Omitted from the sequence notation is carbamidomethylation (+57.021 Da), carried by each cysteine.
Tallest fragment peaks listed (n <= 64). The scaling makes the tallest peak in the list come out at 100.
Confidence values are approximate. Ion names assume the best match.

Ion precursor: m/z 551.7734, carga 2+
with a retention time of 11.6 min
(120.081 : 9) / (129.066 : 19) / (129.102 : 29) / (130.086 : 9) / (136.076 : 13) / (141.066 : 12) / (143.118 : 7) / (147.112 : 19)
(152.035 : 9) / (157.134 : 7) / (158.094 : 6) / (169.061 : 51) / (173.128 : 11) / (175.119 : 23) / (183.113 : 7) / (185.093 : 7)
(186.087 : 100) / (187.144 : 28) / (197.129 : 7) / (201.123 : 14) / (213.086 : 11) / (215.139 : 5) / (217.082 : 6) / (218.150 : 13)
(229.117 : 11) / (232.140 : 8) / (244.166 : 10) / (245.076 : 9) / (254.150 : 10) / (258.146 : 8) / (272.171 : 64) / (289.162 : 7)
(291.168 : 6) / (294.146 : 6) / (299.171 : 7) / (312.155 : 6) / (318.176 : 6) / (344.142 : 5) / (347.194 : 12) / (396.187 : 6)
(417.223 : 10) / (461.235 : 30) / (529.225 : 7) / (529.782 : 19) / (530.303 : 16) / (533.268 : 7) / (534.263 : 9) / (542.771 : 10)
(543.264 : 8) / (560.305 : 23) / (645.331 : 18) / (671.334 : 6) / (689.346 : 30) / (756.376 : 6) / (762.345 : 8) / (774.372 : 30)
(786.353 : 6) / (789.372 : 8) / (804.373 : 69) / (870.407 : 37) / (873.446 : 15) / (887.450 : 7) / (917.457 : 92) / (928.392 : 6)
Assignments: y1 147.112; y3 347.194; y4 461.235; y5 560.305; y6 689.346; y7 804.373; y8 917.457; b2 186.087; b3 299.171; y1-H2O 129.102; y1-NH3 130.086; y2-H2O 258.146; y6-H2O 671.334; b2-NH3 169.061; b4-H2O 396.187; a2 158.094; precursor-H2O^2 542.771; precursor-NH3^2 543.264; int. LD-CO 201.123; int. DE-CO 217.082; int. LD 229.117; int. DE 245.076; int. DEV 344.142
Proposed peptide: GQLDEVNAEK
Confidence: firm
Other possibilities: nothing close
Monoisotopic mass: 1101.5302 Da; Bond coverage: 7 of 9; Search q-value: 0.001; Neutral mass: 1101.532 Da; Residues the ladder does not order: G1-Q2, A8-E9

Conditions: Cleaved with trypsin. Fragmentation technique: HCD.